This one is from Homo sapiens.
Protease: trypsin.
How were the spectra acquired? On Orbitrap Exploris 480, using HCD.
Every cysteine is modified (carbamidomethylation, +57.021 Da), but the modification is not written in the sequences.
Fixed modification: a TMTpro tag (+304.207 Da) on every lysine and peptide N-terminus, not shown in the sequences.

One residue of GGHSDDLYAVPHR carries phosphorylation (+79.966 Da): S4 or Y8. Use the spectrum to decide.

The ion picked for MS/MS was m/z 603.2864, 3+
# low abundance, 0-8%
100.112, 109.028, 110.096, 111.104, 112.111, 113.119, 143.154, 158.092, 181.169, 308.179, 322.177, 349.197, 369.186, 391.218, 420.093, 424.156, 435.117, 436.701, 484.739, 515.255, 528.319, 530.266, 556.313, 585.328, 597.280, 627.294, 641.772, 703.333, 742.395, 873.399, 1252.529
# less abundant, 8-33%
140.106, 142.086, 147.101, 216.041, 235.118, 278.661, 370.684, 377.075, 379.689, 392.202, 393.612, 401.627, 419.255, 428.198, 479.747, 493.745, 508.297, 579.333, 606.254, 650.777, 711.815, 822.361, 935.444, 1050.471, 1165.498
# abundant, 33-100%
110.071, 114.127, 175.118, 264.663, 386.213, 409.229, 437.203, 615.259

The site that agrees with b(5)^2 at 379.689, b(6)^2 at 437.203 and y(6) at 822.361 is Y8 and not S4. The modification is placed on Y8, which gives GGHSDDLY[Phospho]AVPHR.

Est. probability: 99%
Fragment ions: imm(H) = 110.071 | y(1)-17 = 158.092 | y(1) = 175.118 | imm(Y(ph)) = 216.041 | internal PH = 235.118 | b(3)^2 = 278.661 | b(4)^2 = 322.177 | b(5)-18^2 = 370.684 | b(5)^2 = 379.689 | y(3)-18 = 391.218 | y(3)-17 = 392.202 | y(3) = 409.229 | b(2) = 419.255 | b(6)-18^2 = 428.198 | b(6)^2 = 437.203 | b(7)-18^2 = 484.739 | b(7)^2 = 493.745 | y(4) = 508.297 | a(3) = 528.319 | b(3) = 556.313 | y(5) = 579.333 | p-18^3 = 597.280 | b(8)-18^2 = 606.254 | b(8)^2 = 615.259 | b(9)-18^2 = 641.772 | b(9)^2 = 650.777 | y(6) = 822.361 | b(6) = 873.399 | y(7) = 935.444 | y(8) = 1050.471 | y(9) = 1165.498 | y(10) = 1252.529